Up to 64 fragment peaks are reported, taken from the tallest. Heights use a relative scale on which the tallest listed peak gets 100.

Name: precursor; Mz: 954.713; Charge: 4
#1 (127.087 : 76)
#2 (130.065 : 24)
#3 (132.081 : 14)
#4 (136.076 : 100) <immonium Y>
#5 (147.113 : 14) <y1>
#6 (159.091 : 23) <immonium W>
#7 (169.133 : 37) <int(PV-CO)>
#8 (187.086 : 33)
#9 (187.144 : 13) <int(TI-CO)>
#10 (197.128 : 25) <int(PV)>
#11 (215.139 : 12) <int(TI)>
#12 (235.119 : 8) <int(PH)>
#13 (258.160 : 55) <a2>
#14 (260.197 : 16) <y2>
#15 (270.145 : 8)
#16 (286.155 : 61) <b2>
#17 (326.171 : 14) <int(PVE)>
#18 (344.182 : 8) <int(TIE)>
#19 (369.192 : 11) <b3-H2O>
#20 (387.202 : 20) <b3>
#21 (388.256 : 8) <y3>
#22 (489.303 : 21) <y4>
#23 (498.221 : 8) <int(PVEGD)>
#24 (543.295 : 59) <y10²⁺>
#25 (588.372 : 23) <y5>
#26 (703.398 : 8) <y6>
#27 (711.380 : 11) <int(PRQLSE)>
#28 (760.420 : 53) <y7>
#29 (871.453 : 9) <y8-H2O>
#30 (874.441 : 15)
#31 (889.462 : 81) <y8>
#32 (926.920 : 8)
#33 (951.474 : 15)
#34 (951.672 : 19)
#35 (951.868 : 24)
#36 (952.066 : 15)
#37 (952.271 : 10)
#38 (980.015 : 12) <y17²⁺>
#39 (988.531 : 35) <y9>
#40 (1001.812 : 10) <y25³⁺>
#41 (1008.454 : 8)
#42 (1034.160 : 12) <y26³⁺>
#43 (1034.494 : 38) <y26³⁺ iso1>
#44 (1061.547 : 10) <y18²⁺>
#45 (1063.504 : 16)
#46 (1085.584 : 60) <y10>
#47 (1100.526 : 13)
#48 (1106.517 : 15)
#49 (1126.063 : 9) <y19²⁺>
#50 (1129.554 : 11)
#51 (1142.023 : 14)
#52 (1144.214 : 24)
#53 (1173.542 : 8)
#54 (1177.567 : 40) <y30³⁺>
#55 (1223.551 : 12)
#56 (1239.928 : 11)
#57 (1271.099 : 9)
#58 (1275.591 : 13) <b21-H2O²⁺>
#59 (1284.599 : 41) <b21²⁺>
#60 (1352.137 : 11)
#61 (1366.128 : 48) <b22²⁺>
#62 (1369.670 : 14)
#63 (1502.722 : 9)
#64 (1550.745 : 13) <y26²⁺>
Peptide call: VWTIESPHEEDEIEYPRQLSEYPVEGDVTQIK - 99%
Formula: C170H255N41O59
Calculated mass: 3814.8214 Da
Bond coverage: 18 of 31
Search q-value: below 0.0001
Protein: Nucleoporin Nup43 (LOC113496447, A0A7E5VT44)
Position in protein: 44-75
Measured neutral mass: 3814.823 Da

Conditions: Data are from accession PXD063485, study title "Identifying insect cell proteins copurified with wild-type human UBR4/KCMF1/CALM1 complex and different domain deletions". The sample was taken from Trichoplusia ni. Sample conditions: strain: High Five cells; material: purified recombinant human UBR4/KCMF1/CALM1 complex with copurified insect proteins; extract: HisTrap affinity and size-exclusion purification. Digestion of the proteins employed trypsin. Fragmentation: HCD; instrument: Orbitrap Exploris 480.